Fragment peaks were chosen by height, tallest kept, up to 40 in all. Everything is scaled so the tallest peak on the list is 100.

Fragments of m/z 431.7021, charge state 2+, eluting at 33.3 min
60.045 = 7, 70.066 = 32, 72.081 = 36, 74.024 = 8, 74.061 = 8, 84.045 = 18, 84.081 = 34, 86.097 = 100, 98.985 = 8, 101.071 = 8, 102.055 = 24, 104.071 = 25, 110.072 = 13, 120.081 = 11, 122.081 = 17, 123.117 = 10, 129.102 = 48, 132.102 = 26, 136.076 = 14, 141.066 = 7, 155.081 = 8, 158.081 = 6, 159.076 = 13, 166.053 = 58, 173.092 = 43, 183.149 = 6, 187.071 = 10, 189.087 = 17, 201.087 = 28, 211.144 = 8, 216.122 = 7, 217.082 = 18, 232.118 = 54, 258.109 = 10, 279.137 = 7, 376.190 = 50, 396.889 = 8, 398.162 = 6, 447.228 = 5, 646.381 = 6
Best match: AEGASAPLM[+15.9949], probability 99%
Mods: oxidation on M9
Elemental formula: C35H59N9O14S
Precursor mass error: -0.7 ppm
Protein: Junction plakoglobin (JUP, P14923)
Position in protein: 623-631
Residues the ladder does not order: A1-E2, A4-S5
Ion assignments: 166.05 [y1]; 279.14 [y2]; 376.19 [y3]; 447.23 [y4]; 201.09 [b2]; 258.11 [b3]; 173.09 [a2]; 141.07 [internal AS-H2O]; 159.08 [internal AS]; 183.15 [internal PL-CO]; 187.07 [internal EG]; 211.14 [internal PL]; 60.05 [S immonium]; 70.07 [P immonium]; 84.05 [E-H2O immonium]; 86.10 [L/I immonium]; 102.06 [E immonium]

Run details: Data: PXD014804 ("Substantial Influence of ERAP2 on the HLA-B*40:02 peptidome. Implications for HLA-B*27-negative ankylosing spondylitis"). Taxonomy: Homo sapiens. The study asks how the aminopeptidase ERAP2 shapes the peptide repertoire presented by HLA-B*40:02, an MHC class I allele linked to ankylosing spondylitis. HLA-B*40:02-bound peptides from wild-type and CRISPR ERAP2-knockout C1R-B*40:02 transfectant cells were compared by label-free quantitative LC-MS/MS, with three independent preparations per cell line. Experimental condition: strain: HMy2.C1R transfected with HLA-B*40:02; material: B lymphoblastoid cells; extract: HLA class I-bound peptides (W6/32 immunoaffinity, acid elution). The analysis was done without digesting the sample with a protease. Run on Q Exactive, fragmented with HCD.